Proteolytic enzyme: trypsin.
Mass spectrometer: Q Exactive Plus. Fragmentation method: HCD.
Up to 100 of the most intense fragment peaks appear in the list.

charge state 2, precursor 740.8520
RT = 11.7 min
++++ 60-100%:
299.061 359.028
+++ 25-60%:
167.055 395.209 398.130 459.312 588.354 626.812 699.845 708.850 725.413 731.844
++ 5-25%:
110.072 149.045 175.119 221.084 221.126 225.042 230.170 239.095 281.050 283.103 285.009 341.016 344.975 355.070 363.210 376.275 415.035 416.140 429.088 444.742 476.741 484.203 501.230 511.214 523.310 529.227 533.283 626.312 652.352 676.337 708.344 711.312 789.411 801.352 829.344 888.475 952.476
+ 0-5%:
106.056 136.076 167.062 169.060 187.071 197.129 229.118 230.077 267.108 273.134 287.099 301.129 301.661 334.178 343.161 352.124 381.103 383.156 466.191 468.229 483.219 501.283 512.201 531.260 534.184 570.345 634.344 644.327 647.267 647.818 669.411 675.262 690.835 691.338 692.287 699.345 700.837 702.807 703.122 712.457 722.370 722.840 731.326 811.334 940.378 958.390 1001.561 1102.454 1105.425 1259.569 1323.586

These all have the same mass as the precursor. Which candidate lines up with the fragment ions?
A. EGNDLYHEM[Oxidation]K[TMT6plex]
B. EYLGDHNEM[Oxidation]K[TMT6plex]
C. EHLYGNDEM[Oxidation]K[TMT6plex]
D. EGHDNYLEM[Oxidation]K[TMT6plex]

Option A: EGNDLYHEM[Oxidation]K[TMT6plex]. The matched b and y ions number 15 for A, 7 for B, 8 for C and 9 for D.

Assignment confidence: 0.99
Peak annotations:
m/z 110.072: H immonium
m/z 136.076: Y immonium
m/z 169.060: b2-18
m/z 187.071: b2
m/z 230.170: intact tag
m/z 283.103: b3-18
m/z 287.099: internal-GND
m/z 343.161: internal-NDL
m/z 376.275: y1
m/z 398.130: b4-18
m/z 416.140: b4
m/z 444.742: y5-64^2+
m/z 459.312: y2-64
m/z 468.229: y5-17^2+
m/z 476.741: y5^2+
m/z 501.230: a5
m/z 501.283: y6-64^2+
m/z 511.214: b5-18
m/z 512.201: b5-17
m/z 523.310: y2
m/z 529.227: b5
m/z 533.283: y6^2+
m/z 588.354: y3-64
m/z 634.344: y3-18
m/z 647.818: y8^2+
m/z 652.352: y3
m/z 675.262: b6-17
m/z 692.287: b6
m/z 708.850: p-64^2+
m/z 725.413: y4-64
m/z 731.844: p-18^2+
m/z 789.411: y4
m/z 801.352: a7
m/z 811.334: b7-18
m/z 829.344: b7
m/z 888.475: y5-64
m/z 940.378: b8-18
m/z 952.476: y5
m/z 958.390: b8
m/z 1001.561: y6-64
m/z 1105.425: b9